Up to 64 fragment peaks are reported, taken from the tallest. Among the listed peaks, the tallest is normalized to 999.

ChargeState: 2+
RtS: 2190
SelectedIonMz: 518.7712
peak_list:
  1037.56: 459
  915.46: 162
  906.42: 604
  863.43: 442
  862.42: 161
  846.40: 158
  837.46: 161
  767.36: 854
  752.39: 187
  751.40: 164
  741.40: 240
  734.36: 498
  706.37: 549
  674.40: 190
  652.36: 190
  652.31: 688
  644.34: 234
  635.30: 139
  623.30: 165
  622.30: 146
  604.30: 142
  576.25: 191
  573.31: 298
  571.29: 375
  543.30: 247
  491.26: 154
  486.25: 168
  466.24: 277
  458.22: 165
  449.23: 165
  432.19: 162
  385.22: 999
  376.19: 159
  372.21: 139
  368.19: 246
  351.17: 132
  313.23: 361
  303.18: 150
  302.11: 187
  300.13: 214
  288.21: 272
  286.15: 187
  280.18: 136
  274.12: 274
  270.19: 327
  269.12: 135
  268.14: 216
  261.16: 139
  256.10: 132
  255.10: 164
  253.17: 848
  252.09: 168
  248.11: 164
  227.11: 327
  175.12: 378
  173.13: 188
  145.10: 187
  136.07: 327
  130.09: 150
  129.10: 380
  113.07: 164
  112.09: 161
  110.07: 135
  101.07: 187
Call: IRDWYQR [0.98]
Modified residues: none | Matched intensity: 48% | Backbone bonds with an ion: 5 of 6 | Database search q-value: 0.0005 | Observed mass: 1035.528 Da | Order not shown by the fragments: I1-R2
Interpreted peaks: 112.09 (R-NH3 immonium) | 136.07 (Y immonium) | 175.12 (y1) | 253.17 (b2-NH3) | 270.19 (b2) | 286.15 (b4²⁺) | 303.18 (y2) | 368.19 (b3-NH3) | 385.22 (b3) | 458.22 (internal RDW) | 466.24 (y3) | 543.30 (a4) | 571.29 (b4) | 635.30 (y4-NH3) | 652.31 (y4) | 706.37 (a5) | 734.36 (b5) | 767.36 (y5) | 862.42 (b6) | 906.42 (y6-NH3)

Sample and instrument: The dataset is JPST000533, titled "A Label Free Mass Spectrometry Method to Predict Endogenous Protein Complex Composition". The sample originates from Arabidopsis thaliana. For digestion, trypsin was used.